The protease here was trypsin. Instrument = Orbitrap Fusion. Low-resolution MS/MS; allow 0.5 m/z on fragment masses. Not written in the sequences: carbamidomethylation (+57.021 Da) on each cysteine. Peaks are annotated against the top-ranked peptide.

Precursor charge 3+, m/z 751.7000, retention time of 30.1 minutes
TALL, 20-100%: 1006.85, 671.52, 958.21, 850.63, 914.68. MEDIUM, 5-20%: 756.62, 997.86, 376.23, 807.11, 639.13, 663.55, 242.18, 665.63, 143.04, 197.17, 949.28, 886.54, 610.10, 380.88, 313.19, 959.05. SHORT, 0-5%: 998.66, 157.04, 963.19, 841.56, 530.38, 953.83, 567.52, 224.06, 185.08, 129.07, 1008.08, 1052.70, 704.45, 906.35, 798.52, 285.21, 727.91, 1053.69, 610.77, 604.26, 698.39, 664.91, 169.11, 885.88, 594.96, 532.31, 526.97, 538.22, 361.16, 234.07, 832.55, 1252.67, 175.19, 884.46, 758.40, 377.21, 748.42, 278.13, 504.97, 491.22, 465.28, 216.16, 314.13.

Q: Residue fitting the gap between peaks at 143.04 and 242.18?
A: gap=99.14; residue=valine (V); residue mass=99.07

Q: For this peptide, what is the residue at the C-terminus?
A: Arginine [R].

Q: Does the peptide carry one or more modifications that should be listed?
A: Negative.

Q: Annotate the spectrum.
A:
- y1 +R, 175.19
- y4 +GGS, 376.23
- y7^2 +LRD, 380.88
- y10^2 +AVE, 530.38
- y11^2 +E, 594.96
- y12^2 +H, 663.55
- y13^2 +E, 727.91
- y14^2 +G, 756.62
- y15^2 +T, 807.11
- y16^2 +S, 850.63
- y17^2 +A, 885.88
- y18^2 +G, 914.68
- y19^2 +S, 958.21
- y19^3, 639.13
- y20^2 +P, 1006.85
- y20^3, 671.52
- b2 +AA, 143.04
- b3 +V, 242.18
- y1-H2O, 157.04
- y16-H2O^2, 841.56
- y20-H2O^3, 665.63
- b3-H2O, 224.06
- y20-H2O^2 or y20-NH3^2, 997.86
- y4 13C, 377.21

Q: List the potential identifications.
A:
- AAVPSGASTGEHEAVELRDGGSR: 0.99

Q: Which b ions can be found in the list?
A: b2 and b3.